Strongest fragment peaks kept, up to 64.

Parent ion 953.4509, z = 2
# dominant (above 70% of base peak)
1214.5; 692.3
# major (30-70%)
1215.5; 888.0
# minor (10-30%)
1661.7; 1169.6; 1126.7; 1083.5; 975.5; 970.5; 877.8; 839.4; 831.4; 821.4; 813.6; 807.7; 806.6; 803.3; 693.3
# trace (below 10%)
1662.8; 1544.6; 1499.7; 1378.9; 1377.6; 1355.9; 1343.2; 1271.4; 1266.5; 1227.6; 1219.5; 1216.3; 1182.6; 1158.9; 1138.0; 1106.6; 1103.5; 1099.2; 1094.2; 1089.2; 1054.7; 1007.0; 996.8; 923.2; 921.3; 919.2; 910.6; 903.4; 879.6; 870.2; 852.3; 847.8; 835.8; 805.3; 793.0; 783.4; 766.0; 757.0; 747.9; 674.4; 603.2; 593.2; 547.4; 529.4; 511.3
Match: ADDKVYPGEQYTYMLL
Assignment confidence: 0.99
Other possibilities: none
PTMs: none; Formula: C87H128N18O28S; Calculated monoisotopic mass: 1904.8866 Da; Explained intensity: 50%; Protein match: Ceruloplasmin (CP, P00450); Organism: Homo sapiens; Specificity: one end was not made by the enzyme; Stretches of unproven order: A1-V5, P7-E9, T12-M14
Peak assignments: 1214.5 y10, 1377.6 y11, 529.4 b5, 692.3 b6, 975.5 b9, 1103.5 b10, 1266.5 b11, 1661.7 b14, 831.4 b14++, 888.0 b15++, 511.3 b5-H2O, 674.4 b6-H2O, 803.3 y6 or y13++, 693.3 b6 isotope, 1215.5 y10 isotope, 1662.8 b14 isotope

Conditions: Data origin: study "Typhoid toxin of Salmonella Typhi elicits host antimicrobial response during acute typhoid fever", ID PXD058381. The sample is from Homo sapiens. Conditions of this sample: material: blood plasma, immunodepleted of 14 abundant proteins. Protein digestion was performed with trypsin. Data were collected with CID fragmentation on LTQ Orbitrap Elite. Fragments were measured at unit resolution, so match them within 0.5 m/z.